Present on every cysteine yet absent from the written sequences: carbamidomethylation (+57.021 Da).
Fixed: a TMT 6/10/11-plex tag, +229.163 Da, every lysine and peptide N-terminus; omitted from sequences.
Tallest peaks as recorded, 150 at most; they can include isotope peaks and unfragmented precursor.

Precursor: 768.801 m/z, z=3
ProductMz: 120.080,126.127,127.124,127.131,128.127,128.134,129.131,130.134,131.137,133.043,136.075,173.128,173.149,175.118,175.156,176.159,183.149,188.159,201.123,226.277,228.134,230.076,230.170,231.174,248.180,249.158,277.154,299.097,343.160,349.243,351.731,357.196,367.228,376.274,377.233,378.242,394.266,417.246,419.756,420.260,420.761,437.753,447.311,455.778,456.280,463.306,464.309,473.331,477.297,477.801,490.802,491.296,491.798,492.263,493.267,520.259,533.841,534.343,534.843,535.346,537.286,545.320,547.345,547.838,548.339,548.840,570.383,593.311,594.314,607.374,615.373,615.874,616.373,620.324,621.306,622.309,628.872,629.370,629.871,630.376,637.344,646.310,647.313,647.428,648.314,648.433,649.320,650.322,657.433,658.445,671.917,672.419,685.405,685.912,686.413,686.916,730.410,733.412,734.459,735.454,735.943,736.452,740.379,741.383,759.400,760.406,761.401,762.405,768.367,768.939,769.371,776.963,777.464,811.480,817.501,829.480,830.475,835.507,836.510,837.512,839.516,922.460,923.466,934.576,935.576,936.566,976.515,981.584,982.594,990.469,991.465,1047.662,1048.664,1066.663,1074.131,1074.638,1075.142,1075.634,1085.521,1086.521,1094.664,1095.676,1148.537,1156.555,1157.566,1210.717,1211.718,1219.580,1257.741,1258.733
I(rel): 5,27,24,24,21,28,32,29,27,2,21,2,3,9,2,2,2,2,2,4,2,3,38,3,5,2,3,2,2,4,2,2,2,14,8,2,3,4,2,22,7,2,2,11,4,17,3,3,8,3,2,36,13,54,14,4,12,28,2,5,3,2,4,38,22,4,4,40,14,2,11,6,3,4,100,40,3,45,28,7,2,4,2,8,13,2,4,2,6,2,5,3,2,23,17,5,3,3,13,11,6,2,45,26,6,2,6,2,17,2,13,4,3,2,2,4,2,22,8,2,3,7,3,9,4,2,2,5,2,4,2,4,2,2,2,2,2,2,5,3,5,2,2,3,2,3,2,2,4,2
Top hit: HKDAAIYLVTSLASK, probability 99%
Mods: only the fixed ones | Matched intensity: 53% | Bond coverage: 13 of 14 | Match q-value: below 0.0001 | Protein match: Exportin-2 (CSE1L, P55060) | Species: Homo sapiens | Neutral mass: 2303.381 Da | Residues the ladder does not order: K2-D3
Ions assigned: 376.274: y1 +K, 463.306: y2 +S, 534.343: y3 +A, 647.428: y4 +L, 734.459: y5 +S, 835.507: y6 +T, 934.576: y7 +V, 1047.662: y8 +L, 1210.717: y9 +Y, 367.228: b1 +H, 839.516: b3 +KD, 420.260: b3++, 455.778: b4++ +A, 981.584: b5 +A, 491.296: b5++, 1094.664: b6 +I, 547.838: b6++, 1257.741: b7 +Y, 629.370: b7++, 685.912: b8++ +L, 829.480: b11++ +VTS, 817.501: y6-H2O, 776.963: b10-H2O++, 136.075: imm Y, 230.170: cleaved tag, 126.127: tag reporter, 127.124: tag reporter, 127.131: tag reporter, 128.127: tag reporter, 128.134: tag reporter, 129.131: tag reporter, 130.134: tag reporter, 131.137: tag reporter, 231.174: cleaved tag iso1, 420.761: b3++ iso1, 456.280: b4++ iso1, 464.309: y2 iso1, 491.798: b5++ iso1, 535.346: y3 iso1, 548.339: b6++ iso1, 548.840: b6++ iso2, 629.871: b7++ iso1, 630.376: b7++ iso2, 648.433: y4 iso1, 686.413: b8++ iso1, 686.916: b8++ iso2, 777.464: b10-H2O++ iso1, 836.510: y6 iso1, 837.512: y6 iso2, 935.576: y7 iso1, 982.594: b5 iso1, 1048.664: y8 iso1, 1095.676: b6 iso1, 1211.718: y9 iso1

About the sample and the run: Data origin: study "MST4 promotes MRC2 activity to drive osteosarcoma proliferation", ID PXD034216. Sample origin: Homo sapiens. Proteolytic enzyme: trypsin. Instrument: Orbitrap Fusion (fragmentation by HCD).